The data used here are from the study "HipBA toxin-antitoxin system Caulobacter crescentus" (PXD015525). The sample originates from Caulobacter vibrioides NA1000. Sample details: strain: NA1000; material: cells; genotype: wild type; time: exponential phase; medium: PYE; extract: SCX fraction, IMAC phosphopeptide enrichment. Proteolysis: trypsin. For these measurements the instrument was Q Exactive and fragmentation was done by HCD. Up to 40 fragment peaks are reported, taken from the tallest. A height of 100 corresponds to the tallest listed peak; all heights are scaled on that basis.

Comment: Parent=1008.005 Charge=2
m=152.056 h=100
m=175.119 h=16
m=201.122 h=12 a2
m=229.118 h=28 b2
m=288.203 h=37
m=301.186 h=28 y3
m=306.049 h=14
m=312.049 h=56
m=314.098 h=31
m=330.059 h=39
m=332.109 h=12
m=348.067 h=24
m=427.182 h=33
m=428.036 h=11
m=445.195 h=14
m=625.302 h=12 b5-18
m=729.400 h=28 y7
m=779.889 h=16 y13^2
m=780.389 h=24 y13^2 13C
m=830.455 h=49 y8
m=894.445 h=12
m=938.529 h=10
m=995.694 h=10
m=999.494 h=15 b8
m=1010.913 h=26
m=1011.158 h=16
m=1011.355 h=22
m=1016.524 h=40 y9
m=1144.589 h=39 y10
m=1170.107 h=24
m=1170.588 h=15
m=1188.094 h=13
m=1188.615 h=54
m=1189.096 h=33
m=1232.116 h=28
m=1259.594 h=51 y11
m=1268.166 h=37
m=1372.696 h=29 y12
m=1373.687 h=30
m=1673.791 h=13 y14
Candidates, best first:
  EVLDWLDQWTGNTRPGK (confident)
Mods: none; Formula: C90H135N25O28; Matched intensity: 35%; Backbone bonds with an ion: 10 of 16; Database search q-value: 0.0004; Organism: Caulobacter vibrioides; Neutral mass: 2013.995 Da